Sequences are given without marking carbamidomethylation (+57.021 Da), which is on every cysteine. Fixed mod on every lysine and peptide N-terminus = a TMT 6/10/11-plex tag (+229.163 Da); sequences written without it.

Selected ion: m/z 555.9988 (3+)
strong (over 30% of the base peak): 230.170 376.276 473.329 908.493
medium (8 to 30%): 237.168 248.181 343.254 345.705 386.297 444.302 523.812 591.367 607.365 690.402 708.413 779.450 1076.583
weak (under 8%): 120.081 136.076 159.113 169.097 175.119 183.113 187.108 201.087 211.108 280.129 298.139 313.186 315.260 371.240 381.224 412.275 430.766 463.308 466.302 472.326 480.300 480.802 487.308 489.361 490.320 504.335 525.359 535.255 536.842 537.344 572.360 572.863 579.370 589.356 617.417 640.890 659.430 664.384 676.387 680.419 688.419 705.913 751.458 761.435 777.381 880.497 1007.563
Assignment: LTYTAEVSVPK
Conf.: very strong
PTMs: only the fixed ones
Formula: C71[13C]8H130N14[15N]2O22
Monoisotopic mass: 1664.9755 Da
Error: -0.5 ppm
Share of listed intensity explained: 67%
Backbone bonds with an ion: 9 of 10
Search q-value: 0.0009
Measured neutral mass: 1664.975 Da
Stretches of unproven order: S8-V9
Peak labels:
376.28	y1
473.33	y2
237.17	y2^2
659.43	y4
343.25	b1
444.30	b2
607.37	b3
708.41	b4
779.45	b5
908.49	b6
1007.56	b7
371.24	y5-17^2
589.36	b3-18
690.40	b4-18
761.44	b5-18
1076.58	b8-18
315.26	a1
579.37	a3
680.42	a4
751.46	a5
880.50	a6
159.11	VS-28 internal
169.10	VS-18 internal
187.11	VS internal
201.09	AE internal
136.08	immonium Y
230.17	tag ion

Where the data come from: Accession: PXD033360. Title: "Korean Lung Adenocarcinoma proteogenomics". Organism: Homo sapiens. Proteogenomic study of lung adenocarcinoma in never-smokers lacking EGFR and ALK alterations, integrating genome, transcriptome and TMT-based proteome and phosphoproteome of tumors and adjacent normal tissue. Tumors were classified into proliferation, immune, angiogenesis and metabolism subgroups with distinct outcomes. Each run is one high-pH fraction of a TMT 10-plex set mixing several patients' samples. Sample conditions: material: lung tissue; clinical group: never-smoker lung adenocarcinoma without EGFR or ALK alteration; extract: tryptic peptides, high-pH reversed-phase fraction, global proteome; fraction: 12. The enzyme used for digestion was trypsin. The measurements used Q Exactive as the mass spectrometer and HCD for fragmentation.